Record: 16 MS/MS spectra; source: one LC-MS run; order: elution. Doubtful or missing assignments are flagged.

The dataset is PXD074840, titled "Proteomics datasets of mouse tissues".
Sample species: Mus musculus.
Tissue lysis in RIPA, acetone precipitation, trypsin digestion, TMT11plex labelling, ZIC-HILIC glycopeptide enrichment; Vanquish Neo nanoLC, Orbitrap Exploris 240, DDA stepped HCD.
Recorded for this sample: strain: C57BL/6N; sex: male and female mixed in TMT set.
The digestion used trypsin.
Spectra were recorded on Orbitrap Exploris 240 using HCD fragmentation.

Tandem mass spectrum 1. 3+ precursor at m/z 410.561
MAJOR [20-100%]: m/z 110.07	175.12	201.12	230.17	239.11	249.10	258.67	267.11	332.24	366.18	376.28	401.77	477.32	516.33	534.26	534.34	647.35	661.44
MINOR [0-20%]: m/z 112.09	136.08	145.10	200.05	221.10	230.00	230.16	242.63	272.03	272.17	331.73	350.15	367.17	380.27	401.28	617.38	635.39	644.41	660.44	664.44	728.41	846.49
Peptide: VEHTQTGTK[+229.1629] - almost certain
Chemical formula: C49[13C]4H89N14[15N]O18; Monoisotopic mass: 1228.6615 Da; Explained intensity: 59%; Stretches of unproven order: V1-H3, T4-Q5
Fragment annotation: y1 376.28 | immonium H 110.07 | y2 477.32 | y3 534.34 | intact tag 230.17 | y3-H2O 516.33 | int(EH) 267.11 | int(EH-H2O) 249.10 | a2 201.12 | int(HT) 239.11 | y3-H2O²⁺ 258.67 | b3 366.18 | y4-H2O 617.38 | int(HT-H2O) 221.10 | y4 635.39 | int(HTQ) 367.17 | y2-H2O²⁺ 230.16 | y6-H2O 846.49

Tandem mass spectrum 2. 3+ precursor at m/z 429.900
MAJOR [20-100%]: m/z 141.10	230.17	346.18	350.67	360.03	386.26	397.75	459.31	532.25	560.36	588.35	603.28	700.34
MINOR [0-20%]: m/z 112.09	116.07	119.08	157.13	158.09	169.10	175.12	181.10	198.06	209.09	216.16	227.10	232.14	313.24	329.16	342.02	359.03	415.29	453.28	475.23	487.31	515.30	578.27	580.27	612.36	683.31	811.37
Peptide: TK[+229.1629]EPAGENGR - almost certain
Chemical formula: C50[13C]4H91N16[15N]O19; Monoisotopic mass: 1286.6782 Da; Explained intensity: 72%; Stretches of unproven order: T1-K2
Fragment annotation: y6 603.28 | b2 459.31 | y5 532.25 | y7 700.34 | intact tag 230.17 | b3 588.35 | int(PA-CO) 141.10 | y7²⁺ 350.67 | a3 560.36 | y3 346.18 | y1 175.12 | int(PA) 169.10 | y1-NH3 158.09 | int(EP) 227.10 | int(K[+229.1629]E) 487.31 | y3-NH3 329.16 | int(EP-H2O) 209.09 | y4 475.23 | y2 232.14 | y8-H2O 811.37 | y7-NH3 683.31 | immonium R-NH3 112.09

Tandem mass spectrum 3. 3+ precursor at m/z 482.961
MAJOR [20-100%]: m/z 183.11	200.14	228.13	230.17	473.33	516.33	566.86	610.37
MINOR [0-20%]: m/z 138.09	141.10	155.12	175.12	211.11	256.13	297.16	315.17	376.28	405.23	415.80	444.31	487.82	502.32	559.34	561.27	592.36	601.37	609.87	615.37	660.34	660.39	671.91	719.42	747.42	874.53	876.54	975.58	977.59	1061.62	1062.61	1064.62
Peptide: NLSTGSGK[+229.1629]PK[+229.1629] - almost certain
Chemical formula: C57[13C]8H113N15[15N]2O19; Monoisotopic mass: 1445.8608 Da; Explained intensity: 72%; Stretches of unproven order: N1-L2
Fragment annotation: y8²⁺ 610.37 | a2 200.14 | y2 473.33 | y7²⁺ 566.86 | y6²⁺ 516.33 | intact tag 230.17 | b2 228.13 | y4²⁺ 444.31 | y5²⁺ 487.82 | y8-H2O²⁺ 601.37 | b2-NH3 211.11 | y1 376.28 | b3-H2O 297.16 | int(GSGK[+229.1629]) 559.34 | b3 315.17 | y3²⁺ 415.80 | int(SGK[+229.1629]) 502.32

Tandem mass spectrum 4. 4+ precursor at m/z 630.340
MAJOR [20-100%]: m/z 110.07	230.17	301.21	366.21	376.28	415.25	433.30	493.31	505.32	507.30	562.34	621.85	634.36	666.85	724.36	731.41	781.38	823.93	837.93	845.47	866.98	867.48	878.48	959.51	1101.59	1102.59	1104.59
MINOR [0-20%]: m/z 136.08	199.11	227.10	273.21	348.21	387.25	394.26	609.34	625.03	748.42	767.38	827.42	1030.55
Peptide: [+229.1629]-HSENYK[+229.1629]DN[+0.9840]GGLIPEEK[+229.1629] - almost certain
Chemical formula: C102[13C]12H179N24[15N]3O36; Monoisotopic mass: 2517.3320 Da; Explained intensity: 46%; Stretches of unproven order: H1-K6
Fragment annotation: intact tag 230.17 | y4 731.41 | y2 505.32 | y3 634.36 | b10²⁺ 781.38 | y4²⁺ 366.21 | y1 376.28 | b8²⁺ 724.36 | b11²⁺ 837.93 | b7²⁺ 666.85 | immonium H 110.07 | y13-H2O²⁺ 959.51 | immonium Y 136.08 | b6²⁺ 609.34

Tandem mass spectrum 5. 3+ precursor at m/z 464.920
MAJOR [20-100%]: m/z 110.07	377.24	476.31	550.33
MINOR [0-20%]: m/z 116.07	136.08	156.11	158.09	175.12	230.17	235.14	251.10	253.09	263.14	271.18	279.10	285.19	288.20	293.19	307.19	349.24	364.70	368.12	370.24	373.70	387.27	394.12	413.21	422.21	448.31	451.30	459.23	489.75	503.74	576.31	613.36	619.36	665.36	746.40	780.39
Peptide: [+229.1629]-FVHDN[+0.9840]YVIR - almost certain
Chemical formula: C62[13C]4H98N15[15N]O17; Monoisotopic mass: 1391.7400 Da; Explained intensity: 93%; Stretches of unproven order: none
Fragment annotation: immonium H 110.07 | b2 476.31 | y4 550.33 | b1 377.24 | y1 175.12 | b5²⁺ 422.21 | y5 665.36 | y6 780.39 | b3²⁺ 307.19 | a2 448.31 | b4²⁺ 364.70 | y2-NH3 271.18 | y3 387.27 | immonium Y 136.08 | a1 349.24 | intact tag 230.17 | y2 288.20 | b6²⁺ 503.74 | y7²⁺ 459.23 | y1-NH3 158.09 | int(YV-CO) 235.14 | int(YV) 263.14 | int(DN[+0.9840]Y) 394.12 | int(HDN[+0.9840]) 368.12 | int(N[+0.9840]Y) 279.10 | int(HD) 253.09 | b5-H2O²⁺ 413.21 | y3-NH3 370.24 | int(N[+0.9840]Y-CO) 251.10 | b3 613.36

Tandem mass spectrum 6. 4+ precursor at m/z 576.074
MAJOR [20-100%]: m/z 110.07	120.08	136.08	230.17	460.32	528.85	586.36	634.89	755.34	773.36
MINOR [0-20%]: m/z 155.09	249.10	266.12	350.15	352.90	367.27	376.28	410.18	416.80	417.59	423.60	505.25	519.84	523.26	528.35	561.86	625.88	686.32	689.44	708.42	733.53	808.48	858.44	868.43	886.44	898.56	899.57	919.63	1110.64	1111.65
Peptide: HQGSLYSLFPDHSVK[+229.1629]K[+229.1629] - almost certain
Chemical formula: C100[13C]8H167N25[15N]2O28; Monoisotopic mass: 2300.2683 Da; Explained intensity: 90%; Stretches of unproven order: H1-Q2, G3-S4
Fragment annotation: y7²⁺ 634.89 | immonium F 120.08 | immonium H 110.07 | y5²⁺ 528.85 | y4²⁺ 460.32 | immonium Y 136.08 | b7-H2O 755.34 | y6²⁺ 586.36 | b7 773.36 | intact tag 230.17 | y1 376.28 | y8²⁺ 708.42 | b5 523.26 | b2 266.12 | b6 686.32 | y5³⁺ 352.90 | y3²⁺ 416.80 | b8 886.44 | b2-NH3 249.10 | y7-H2O²⁺ 625.88 | y7³⁺ 423.60 | b8-H2O 868.43 | b5-H2O 505.25 | y4 919.63 | y2²⁺ 367.27 | a8 858.44 | y10²⁺ 808.48 | y2 733.53 | y5-H2O²⁺ 519.84 | b4 410.18 | int(PDH) 350.15

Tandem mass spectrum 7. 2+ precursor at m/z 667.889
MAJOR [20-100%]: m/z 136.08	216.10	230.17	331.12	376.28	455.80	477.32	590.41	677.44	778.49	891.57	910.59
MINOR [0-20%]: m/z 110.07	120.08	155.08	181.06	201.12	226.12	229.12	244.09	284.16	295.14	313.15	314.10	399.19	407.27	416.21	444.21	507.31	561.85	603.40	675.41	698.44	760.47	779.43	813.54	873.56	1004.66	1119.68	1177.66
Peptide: SQDLLTSLTK[+229.1629] - almost certain
Chemical formula: C55[13C]4H104N13[15N]O20; Monoisotopic mass: 1333.7656 Da; Explained intensity: 73%; Stretches of unproven order: S1-Q2
Fragment annotation: y5 778.49 | b3 331.12 | y2 477.32 | y4 677.44 | y1 376.28 | intact tag 230.17 | b2 216.10 | y6 891.57 | y3 590.41 | b3-NH3 314.10 | b4 444.21 | int(QD) 244.09 | int(SL) 201.12 | a4 416.21 | int(DL) 229.12 | y5-H2O 760.47 | y8 1119.68 | y7 1004.66 | y6-H2O 873.56

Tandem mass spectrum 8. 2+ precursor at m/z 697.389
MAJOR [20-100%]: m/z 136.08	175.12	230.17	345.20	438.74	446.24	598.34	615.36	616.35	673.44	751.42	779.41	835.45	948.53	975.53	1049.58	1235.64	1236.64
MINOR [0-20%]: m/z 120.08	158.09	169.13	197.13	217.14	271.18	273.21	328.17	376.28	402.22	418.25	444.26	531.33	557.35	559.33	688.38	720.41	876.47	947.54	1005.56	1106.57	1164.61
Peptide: [+229.1629]-DTIGYPVMIR - almost certain
Chemical formula: C60[13C]4H105N14[15N]O17S; Monoisotopic mass: 1392.7638 Da; Explained intensity: 75%; Stretches of unproven order: none
Fragment annotation: b5 779.41 | b4 616.35 | y9 1049.58 | y1 175.12 | intact tag 230.17 | b1 345.20 | b7 975.53 | y7 835.45 | a5 751.42 | immonium Y 136.08 | b2 446.24 | y5 615.36 | y8 948.53 | b4-H2O 598.34 | y3-NH3 402.22 | b3 559.33 | b8 1106.57 | int(PVM) 328.17 | int(PV) 197.13 | y2-NH3 271.18 | a3 531.33 | a2 418.25 | precursor-H2O²⁺ 688.38 | b6 876.47 | int(PV-CO) 169.13 | a7 947.54 | y1-NH3 158.09

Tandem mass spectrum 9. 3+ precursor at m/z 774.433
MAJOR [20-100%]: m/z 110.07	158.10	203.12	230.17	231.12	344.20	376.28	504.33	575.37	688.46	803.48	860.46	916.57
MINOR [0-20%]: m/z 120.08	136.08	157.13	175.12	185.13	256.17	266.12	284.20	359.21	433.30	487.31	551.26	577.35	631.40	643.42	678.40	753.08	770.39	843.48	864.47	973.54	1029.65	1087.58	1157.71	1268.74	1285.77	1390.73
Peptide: MVLAAAGGVEHQQLLDLAQK[+229.1629] - almost certain
Chemical formula: C99[13C]4H174N27[15N]O30S; Monoisotopic mass: 2320.2776 Da; Explained intensity: 76%; Stretches of unproven order: M1-V2, A4-H11
Fragment annotation: a2 203.12 | b2 231.12 | intact tag 230.17 | y1 376.28 | y3 575.37 | y2 504.33 | y5 803.48 | y4 688.46 | immonium H 110.07 | y6 916.57 | b3 344.20 | y7 1029.65 | int(LA) 185.13 | y8 1157.71 | y9 1285.77 | y2-NH3 487.31 | int(LAA) 256.17 | int(LA-CO) 157.13 | int(VLA) 284.20 | int(HQ) 266.12 | y9-NH3 1268.74

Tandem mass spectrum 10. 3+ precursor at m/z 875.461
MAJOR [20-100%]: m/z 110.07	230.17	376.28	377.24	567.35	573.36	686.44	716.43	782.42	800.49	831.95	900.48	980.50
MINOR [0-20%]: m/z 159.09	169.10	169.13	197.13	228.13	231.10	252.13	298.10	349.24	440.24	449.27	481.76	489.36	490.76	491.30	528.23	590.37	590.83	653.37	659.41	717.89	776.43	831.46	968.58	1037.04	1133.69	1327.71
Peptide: [+229.1629]-HMGPLNTWIGLTDQN[+0.9840]GPWK[+229.1629] - highly likely
Chemical formula: C114[13C]8H184N28[15N]2O32S; Monoisotopic mass: 2623.3623 Da; Explained intensity: 34%; Stretches of unproven order: H1-N6, W8-Q14, P17-W18
Fragment annotation: intact tag 230.17 | y1 376.28 | immonium H 110.07 | y4 716.43 | immonium W 159.09 | b7-H2O²⁺ 481.76 | y3 659.41 | b6²⁺ 440.24 | b7²⁺ 490.76 | y5 831.46

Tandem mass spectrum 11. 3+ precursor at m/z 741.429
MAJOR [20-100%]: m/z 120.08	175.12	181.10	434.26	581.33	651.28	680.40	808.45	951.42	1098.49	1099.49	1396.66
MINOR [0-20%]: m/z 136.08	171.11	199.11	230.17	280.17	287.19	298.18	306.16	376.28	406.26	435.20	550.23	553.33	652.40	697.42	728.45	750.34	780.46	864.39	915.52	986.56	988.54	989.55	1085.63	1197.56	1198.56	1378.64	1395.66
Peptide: LK[+229.1629]QEYFVVAATLQDVIR - more likely than not
Fragment annotation: immonium F 120.08 | y1 175.12 | intact tag 230.17 | y9 986.56 | immonium Y 136.08 | y10 1085.63 | y8 915.52 | b4 728.45

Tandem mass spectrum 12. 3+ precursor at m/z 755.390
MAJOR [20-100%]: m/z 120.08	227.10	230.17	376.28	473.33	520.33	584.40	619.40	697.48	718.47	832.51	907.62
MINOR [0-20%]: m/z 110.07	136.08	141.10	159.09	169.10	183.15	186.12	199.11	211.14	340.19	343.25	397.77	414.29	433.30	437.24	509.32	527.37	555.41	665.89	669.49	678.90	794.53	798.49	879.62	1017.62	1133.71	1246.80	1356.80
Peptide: not identified

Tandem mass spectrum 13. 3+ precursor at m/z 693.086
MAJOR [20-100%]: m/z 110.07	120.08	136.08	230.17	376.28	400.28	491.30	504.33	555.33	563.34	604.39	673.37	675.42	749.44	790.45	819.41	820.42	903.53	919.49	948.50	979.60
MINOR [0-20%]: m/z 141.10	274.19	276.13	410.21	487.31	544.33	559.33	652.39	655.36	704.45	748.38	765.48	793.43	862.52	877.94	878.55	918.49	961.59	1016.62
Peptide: [+229.1629]-PLDPLITHVLPFEK[+229.1629] - almost certain
Chemical formula: C94[13C]8H163N19[15N]2O24; Monoisotopic mass: 2076.2389 Da; Explained intensity: 47%; Stretches of unproven order: P1-D3, P11-E13
Fragment annotation: immonium H 110.07 | y1 376.28 | immonium F 120.08 | intact tag 230.17 | y4 749.44 | b3 555.33 | b7 979.60 | b5 765.48 | y6 961.59 | b6 878.55 | y5 862.52 | y2-H2O 487.31 | b4 652.39

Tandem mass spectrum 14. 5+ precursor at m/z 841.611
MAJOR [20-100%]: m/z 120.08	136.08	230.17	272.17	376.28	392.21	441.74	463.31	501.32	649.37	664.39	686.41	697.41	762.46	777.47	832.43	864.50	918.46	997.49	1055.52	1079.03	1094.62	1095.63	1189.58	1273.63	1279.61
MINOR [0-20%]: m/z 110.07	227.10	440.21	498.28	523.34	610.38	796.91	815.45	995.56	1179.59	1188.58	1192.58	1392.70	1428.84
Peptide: [+229.1629]-ASLYLSTNN[+0.9840]GNMYTSSLYGC[+57.0215]LASLLSHHSAQELAGSR - more likely than not / [+229.1629]-ASLYLSTN[+0.9840]NGNMYTSSLYGC[+57.0215]LASLLSHHSAQELAGSR - less likely / [+229.1629]-ASLYLSTNNGN[+0.9840]MYTSSLYGC[+57.0215]LASLLSHHSAQELAGSR - less likely
Fragment annotation for the leading candidate: b4 664.39 | immonium Y 136.08 | b5 777.47 | b3 501.32 | y20²⁺ 1079.03 | y19²⁺ 997.49 | y10 1055.52 | y9 918.46 | y16²⁺ 832.43 | y12 1279.61 | intact tag 230.17 | b6 864.50 | y15²⁺ 796.91 | immonium H 110.07 | y13 1392.70 | y11 1192.58

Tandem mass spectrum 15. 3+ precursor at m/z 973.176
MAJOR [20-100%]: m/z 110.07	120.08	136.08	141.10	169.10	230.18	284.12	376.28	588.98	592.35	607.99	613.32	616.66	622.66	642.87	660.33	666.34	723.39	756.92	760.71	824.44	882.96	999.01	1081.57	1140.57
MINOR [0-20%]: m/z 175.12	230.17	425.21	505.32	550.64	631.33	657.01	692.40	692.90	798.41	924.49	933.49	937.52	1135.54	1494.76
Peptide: TTSDLLLVMSNLYSLNAGSLTMSEK[+229.1629] - highly likely
Chemical formula: C123[13C]4H214N29[15N]O43S2; Monoisotopic mass: 2916.5027 Da; Explained intensity: 24%; Stretches of unproven order: T1-L6, L7-A17, G18-S19
Fragment annotation: y3 592.35 | y5 824.44 | y1 376.28 | immonium Y 136.08 | y4 723.39 | b6-H2O 613.32 | y8 1081.57 | intact tag 230.17 | y2 505.32 | y6 937.52 | b6 631.33

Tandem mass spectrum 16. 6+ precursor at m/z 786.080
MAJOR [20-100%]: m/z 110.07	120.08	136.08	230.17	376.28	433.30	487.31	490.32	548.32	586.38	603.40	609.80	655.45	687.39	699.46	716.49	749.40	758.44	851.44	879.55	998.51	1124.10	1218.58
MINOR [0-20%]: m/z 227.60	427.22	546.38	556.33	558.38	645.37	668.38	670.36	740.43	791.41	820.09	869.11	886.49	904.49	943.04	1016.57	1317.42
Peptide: [+229.1629]-GTVVIPTLDSLLFDNYEFPDPETFK[+229.1629]PEHFLNEN[+0.9840]GK[+229.1629] - highly likely
Chemical formula: C210[13C]12H331N44[15N]3O65; Monoisotopic mass: 4710.4354 Da; Explained intensity: 60%; Stretches of unproven order: G1-V3, P6-E17, P19-D20, P21-F24, K25-F29, N31-E32
Fragment annotation: b4 586.38 | immonium F 120.08 | b5 699.46 | immonium Y 136.08 | y2 433.30 | intact tag 230.17 | b3 487.31 | y1 376.28 | immonium H 110.07 | y15³⁺ 749.40 | y3 548.32 | b7-H2O 879.55 | y18³⁺ 869.11 | int(PTLD) 427.22 | a4 558.38 | y6 904.49 | y5 791.41 | y11²⁺ 886.49 | y17³⁺ 820.09